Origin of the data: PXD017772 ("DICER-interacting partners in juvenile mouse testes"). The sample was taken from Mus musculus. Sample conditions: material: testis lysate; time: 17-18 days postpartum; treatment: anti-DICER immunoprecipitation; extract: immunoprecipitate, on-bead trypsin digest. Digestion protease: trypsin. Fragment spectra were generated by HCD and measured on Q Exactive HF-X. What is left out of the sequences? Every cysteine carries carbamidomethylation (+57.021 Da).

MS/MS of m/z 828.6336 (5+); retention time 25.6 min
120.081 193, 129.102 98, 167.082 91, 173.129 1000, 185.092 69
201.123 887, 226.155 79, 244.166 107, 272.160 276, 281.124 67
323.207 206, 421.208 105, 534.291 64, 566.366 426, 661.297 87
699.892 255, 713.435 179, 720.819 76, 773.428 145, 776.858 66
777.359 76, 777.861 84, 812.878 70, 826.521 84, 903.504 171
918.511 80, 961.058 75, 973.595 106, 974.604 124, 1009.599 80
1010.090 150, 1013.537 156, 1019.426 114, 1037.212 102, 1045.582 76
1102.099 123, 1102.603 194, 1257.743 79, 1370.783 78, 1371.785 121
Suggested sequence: TVAPSTCSKPTCPPPELLGGPSVFIFPPKPKDTLM[+15.9949]ISR
Reliability: tentative
Observed mass: 4138.132 Da
Annotation: 699.89 -> y12 2+; 773.43 -> y13 2+; 903.50 -> y15 2+; 1102.10 -> y20 2+; 201.12 -> b2; 272.16 -> b3; 173.13 -> a2; 244.17 -> a3; 167.08 -> internal-PS-H2O; 185.09 -> internal-PS; 226.16 -> internal-KP; 323.21 -> internal-PPK; 421.21 -> internal-PPPE; 534.29 -> internal-PPPEL; 661.30 -> internal-PSTCSK; 120.08 -> imm F; 1102.60 -> y20 2+ 13C